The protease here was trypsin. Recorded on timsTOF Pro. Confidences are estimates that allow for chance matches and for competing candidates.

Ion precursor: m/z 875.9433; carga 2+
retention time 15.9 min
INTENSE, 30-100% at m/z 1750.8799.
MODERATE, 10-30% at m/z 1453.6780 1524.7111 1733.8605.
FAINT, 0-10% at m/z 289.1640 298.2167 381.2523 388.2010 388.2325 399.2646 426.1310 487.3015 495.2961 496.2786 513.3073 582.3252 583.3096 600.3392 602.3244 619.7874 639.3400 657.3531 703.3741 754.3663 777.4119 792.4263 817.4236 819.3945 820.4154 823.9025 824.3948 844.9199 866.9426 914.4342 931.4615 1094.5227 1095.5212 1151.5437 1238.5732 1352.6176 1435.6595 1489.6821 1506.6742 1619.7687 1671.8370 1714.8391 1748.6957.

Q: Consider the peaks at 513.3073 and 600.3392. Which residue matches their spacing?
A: Here the gap is 87.0319, a match for serine (S) with its residue mass of 87.0320.

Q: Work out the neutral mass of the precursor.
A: The expression (m/z − 1.00728) × 2 evaluates to 1749.872 Da.

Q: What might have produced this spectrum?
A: ILATNSGYNNTDVVNR, probability 99%

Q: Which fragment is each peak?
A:
* 289.16 = y2+
* 298.22 = b3+
* 381.25 = b4-H2O+
* 388.23 = y3+
* 399.26 = b4+
* 487.30 = y4+
* 495.30 = b5-H2O+
* 496.28 = b5-NH3+
* 513.31 = b5+
* 582.33 = b6-H2O+
* 583.31 = b6-NH3+
* 600.34 = b6+
* 602.32 = y5+
* 619.79 = y11++
* 639.34 = b7-H2O+
* 657.35 = b7+
* 703.37 = y6+
* 792.43 = a8+
* 817.42 = y7+
* 819.39 = y15++
* 820.42 = b8+
* 866.94 = parent-H2O++
* 914.43 = y8-NH3+
* 931.46 = y8+
* 1094.52 = y9+
* 1151.54 = y10+
* 1238.57 = y11+
* 1352.62 = y12+
* 1435.66 = y13-H2O+
* 1453.68 = y13+
* 1506.67 = y14-H2O+
* 1524.71 = y14+
* 1619.77 = y15-H2O+
* 1750.88 = parent+